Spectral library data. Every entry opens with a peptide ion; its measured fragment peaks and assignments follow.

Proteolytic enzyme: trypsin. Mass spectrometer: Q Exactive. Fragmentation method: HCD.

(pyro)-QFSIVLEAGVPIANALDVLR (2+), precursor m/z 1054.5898
147.11,25
155.12,24
172.64,15
173.13,22
175.12,102 (y1)
183.15,16 (int. PI-CO)
185.16,24 (int. IV-CO)
187.68,15
195.76,15
197.13,16 (int. VP)
211.14,19 (int. PI)
213.16,70 (int. IV)
227.17,20
237.94,14
240.10,16
272.17,190
277.12,19
282.18,17 (int. PIA)
284.20,22
288.20,24 (y2)
328.13,24 (b3-H2O)
337.15,19
340.26,17
341.22,18
342.20,72 (int. VLE)
346.14,37 (b3)
387.27,164 (y3)
413.22,133
413.24,25 (int. VLEA)
421.69,19
424.25,19
428.29,21
431.23,288 (a4)
436.57,20
441.21,252 (b4-H2O)
442.26,20
455.29,20 (int. IVLE)
459.19,21
459.22,609 (b4)
467.26,21 (int. PIANA)
470.26,36
513.24,21
530.30,85 (a5)
558.29,640 (b5)
671.38,195 (b6)
686.42,21 (y6)
800.42,86 (b7)
804.83,20
928.47,33 (b9)
959.87,22
1029.45,23
1081.64,1000 (y10)
1082.73,24
1180.70,81 (y11)
1192.21,24
1237.72,283 (y12)
1238.73,303 (y12 isotope)
1308.77,165 (y13)
1309.76,214 (y13 isotope)
1421.76,26
1437.81,146 (y14)
1488.30,25
1550.88,69 (y15)
1551.88,79 (y15 isotope)
Confidence: confident, 99%

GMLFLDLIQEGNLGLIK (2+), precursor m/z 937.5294
129.10,187 (y1-H2O)
130.09,111 (y1-NH3)
147.11,267 (y1)
161.07,233 (a2)
175.12,285
183.15,117
189.07,473 (b2)
201.12,145
211.14,133
216.10,181
217.13,142
229.12,248
233.16,363
257.13,287
260.20,253 (y2)
261.16,344
286.14,135
302.15,1000 (b3)
318.18,149
329.18,117
342.20,163 (int. LDL)
357.14,113
360.15,368
370.22,146
376.19,327 (int. FLD)
404.20,187
417.24,188
430.30,388 (y4)
449.22,191 (b4)
489.27,118 (int. LFLD)
525.23,119
532.27,241
543.39,133 (y5)
582.25,175
591.31,129
647.30,187
677.33,180 (b6)
714.45,479 (y7)
760.38,235
843.50,390 (y8)
876.49,175
907.45,513
954.52,282 (y9-NH3)
963.53,113
971.55,453 (y9)
978.49,868
1011.55,113
1084.64,326 (y10)
1085.64,358 (y10 isotope)
1091.57,343
1181.62,168
1197.72,202 (y11)
1198.72,243 (y11 isotope)
1219.63,126
1231.67,525
1239.66,140
1294.70,297
1306.66,426
1312.75,381 (y12)
1313.75,456 (y12 isotope)
1405.73,196
1407.78,193
1425.82,198 (y13)
1426.83,236 (y13 isotope)
Confidence: confident, 99%

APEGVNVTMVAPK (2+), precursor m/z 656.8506
101.11,39 (K immonium)
102.06,108 (E immonium)
104.05,46 (M immonium)
110.07,28
129.10,328 (y1-H2O)
130.09,98 (y1-NH3)
136.08,47
141.10,602 (a2)
147.11,236 (y1)
169.10,546 (b2)
186.12,38 (int. VN-CO)
187.07,75 (int. EG)
199.11,247 (int. PE-CO)
209.13,27
214.12,72 (int. VN)
226.15,208 (y2-H2O)
227.10,384 (int. PE)
233.09,30 (int. TM)
240.13,50
244.17,1000 (y2)
270.14,34 (a3)
271.14,43 (int. GVN)
280.13,53 (b3-H2O)
284.12,239 (int. PEG)
297.15,42
298.14,136 (b3)
315.17,31 (y6-NH3 2+)
315.20,404 (y3)
332.16,55 (int. VTM)
355.16,117 (b4)
355.20,142
370.21,41 (int. GVNV)
383.19,137 (int. PEGV)
414.27,79 (y4)
426.23,195 (a5)
428.20,55
446.21,52 (int. NVTM)
454.23,85 (b5)
480.21,39
481.24,31
497.24,54 (int. PEGVN)
545.27,55
545.31,71 (y5)
568.27,34 (b6)
596.30,89 (int. PEGVNV)
602.29,34
612.33,37 (y12-H2O 2+)
616.31,39
621.33,368 (y12 2+)
646.36,206 (y6)
667.34,50 (b7)
701.36,34
745.43,103 (y7)
750.37,35 (b8-H2O)
772.40,36
828.39,30
859.47,322 (y8)
899.43,54 (b9)
901.44,32
927.46,27
958.54,53 (y9)
998.49,54 (b10)
1015.56,300 (y10)
1144.60,223 (y11)
Confidence: confident, 99%